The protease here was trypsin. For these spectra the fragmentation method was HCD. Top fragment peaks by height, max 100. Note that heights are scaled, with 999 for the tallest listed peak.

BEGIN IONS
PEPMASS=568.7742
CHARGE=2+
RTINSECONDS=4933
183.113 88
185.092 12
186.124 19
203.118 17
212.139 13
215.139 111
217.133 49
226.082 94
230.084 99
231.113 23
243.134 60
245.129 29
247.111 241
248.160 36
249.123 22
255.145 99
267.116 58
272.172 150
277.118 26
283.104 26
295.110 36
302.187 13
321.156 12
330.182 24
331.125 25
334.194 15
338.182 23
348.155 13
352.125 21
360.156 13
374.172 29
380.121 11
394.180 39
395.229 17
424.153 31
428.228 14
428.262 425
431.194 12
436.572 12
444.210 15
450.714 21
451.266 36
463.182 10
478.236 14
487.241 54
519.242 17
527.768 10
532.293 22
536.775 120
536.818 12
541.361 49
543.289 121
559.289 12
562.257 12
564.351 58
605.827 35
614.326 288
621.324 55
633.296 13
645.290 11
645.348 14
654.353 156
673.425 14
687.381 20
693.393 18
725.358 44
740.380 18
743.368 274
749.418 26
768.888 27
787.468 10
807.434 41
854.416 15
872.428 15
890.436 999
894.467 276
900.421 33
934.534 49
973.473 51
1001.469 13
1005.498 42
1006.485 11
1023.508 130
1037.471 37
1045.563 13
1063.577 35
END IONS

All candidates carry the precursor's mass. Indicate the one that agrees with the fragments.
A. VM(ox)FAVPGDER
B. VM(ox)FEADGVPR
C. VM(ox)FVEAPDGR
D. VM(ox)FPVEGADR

Candidate B, VM(ox)FEADGVPR.

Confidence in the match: firm, 99%
Interpreted peaks:
183.11: b2-CH4SO+
247.11: b2+
249.12: FE-CO internal
255.15: y2-NH3+
267.12: M(ox)F-CO internal
272.17: y2+
277.12: FE internal
295.11: M(ox)F internal
330.18: b3-CH4SO+
348.16: FEA internal
394.18: b3+
424.15: M(ox)FE internal
428.26: y4+
463.18: FEAD internal
487.24: y9-CH4SO++
519.24: y9++
536.78: prec-CH4SO++
543.29: y5+
614.33: y6+
645.29: b6-CH4SO+
725.36: y7-H2O+
743.37: y7+
872.43: y8-H2O+
890.44: y8+
973.47: y9-CH4SO+
1037.47: y9+
Probable second peptide in the scan: IESNELLYR (2+, m/z 568.80): b2+ 243.13, y2+ 338.18, b4+ 444.21, y3+ 451.27, y4+ 564.35, y5+ 693.39, y6+ 807.43, y7+ 894.47, y8+ 1023.51